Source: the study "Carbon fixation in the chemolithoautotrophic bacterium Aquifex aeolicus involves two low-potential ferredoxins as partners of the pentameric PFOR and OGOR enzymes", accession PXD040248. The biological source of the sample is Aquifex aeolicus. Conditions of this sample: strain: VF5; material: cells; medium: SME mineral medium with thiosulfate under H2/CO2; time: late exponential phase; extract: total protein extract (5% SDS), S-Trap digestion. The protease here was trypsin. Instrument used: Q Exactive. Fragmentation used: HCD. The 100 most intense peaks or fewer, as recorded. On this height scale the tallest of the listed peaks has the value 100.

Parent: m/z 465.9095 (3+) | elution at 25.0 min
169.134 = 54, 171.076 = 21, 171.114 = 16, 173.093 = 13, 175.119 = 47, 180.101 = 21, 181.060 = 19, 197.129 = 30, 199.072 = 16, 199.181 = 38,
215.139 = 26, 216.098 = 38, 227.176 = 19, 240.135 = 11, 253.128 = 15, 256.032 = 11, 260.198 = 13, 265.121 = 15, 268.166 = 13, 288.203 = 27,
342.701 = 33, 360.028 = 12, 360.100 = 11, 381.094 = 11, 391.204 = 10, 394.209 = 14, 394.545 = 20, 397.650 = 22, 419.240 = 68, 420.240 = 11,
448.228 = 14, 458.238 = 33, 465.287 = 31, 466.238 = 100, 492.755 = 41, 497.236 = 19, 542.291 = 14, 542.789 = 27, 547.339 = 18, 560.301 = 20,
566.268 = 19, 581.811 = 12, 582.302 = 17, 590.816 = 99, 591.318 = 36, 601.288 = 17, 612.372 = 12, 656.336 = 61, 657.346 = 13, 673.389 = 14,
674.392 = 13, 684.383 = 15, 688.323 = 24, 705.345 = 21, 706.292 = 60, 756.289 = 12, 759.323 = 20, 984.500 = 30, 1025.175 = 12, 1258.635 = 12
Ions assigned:
590.816 → y10^2
419.240 → y3
175.119 → y1
492.755 → y8^2
216.098 → b2
591.318 → y10^2 isotope
342.701 → y5^2
984.500 → y8
497.236 → internal PVAND
547.339 → y4
582.302 → y10-NH3^2
199.072 → b2-NH3
542.291 → y9^2
394.209 → b4-H2O
448.228 → y7-H2O^2
268.166 → internal PVA
581.811 → y10-H2O^2
420.240 → y3 isotope
Potential peptides:
- TNPVANDHKPFR, probability 99%
Mods: none
Formula: C61H94N20O18
Theoretical neutral mass: 1394.7055 Da
Error: +0.8 ppm
Intensity explained: 36%
Bond coverage: 7 of 11
From protein: Porin (aq_1862, O67714)
Residues: 155-166
Organism: Aquifex aeolicus
Cleavage: one end was not made by the enzyme